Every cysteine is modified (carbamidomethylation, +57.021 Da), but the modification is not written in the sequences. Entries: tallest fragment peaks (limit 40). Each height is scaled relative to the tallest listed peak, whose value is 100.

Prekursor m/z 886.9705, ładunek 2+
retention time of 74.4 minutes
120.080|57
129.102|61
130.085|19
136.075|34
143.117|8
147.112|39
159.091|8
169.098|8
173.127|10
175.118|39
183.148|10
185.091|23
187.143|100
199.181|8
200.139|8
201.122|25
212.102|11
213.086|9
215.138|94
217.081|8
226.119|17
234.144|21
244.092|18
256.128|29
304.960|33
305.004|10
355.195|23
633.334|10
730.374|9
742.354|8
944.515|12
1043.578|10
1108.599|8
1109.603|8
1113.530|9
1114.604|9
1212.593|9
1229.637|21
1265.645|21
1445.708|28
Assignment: TLISEN(deam)AVFHVDLVSK - 98%
Chemical formula: C80H129N19O26
Calculated monoisotopic mass: 1771.9356 Da
Matched intensity: 60%
Bond coverage: 9 of 15
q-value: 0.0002
Source protein: Leucine--tRNA ligase, cytoplasmic (Lars1, Q8BMJ2)
Species: Mus musculus
Precursor neutral mass: 1771.926 Da
Order not shown by the fragments: T1-L2, S4-E5, F9-H10, V11-V14
Peak assignments: 187.14: a(2), 215.14: b(2), 129.10: y(1)-H2O, 120.08: immonium F, 147.11: y(1), 1445.71: y(13), 201.12: int(IS), 234.14: y(2), 1229.64: y(11), 130.09: y(1)-NH3, 944.52: y(8), 173.13: int(IS-CO), 1043.58: y(9), 1113.53: b(10), 1114.60: y(10), 730.37: b(7), 217.08: int(SE)

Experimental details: Origin (species): Mus musculus. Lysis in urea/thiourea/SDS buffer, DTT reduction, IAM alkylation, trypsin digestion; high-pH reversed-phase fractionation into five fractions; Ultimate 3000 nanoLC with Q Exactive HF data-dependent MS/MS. Conditions of this sample: material: male germ cells; fraction: fraction 2. Protease used: trypsin. Mass spectrometer Q Exactive HF, fragmentation HCD.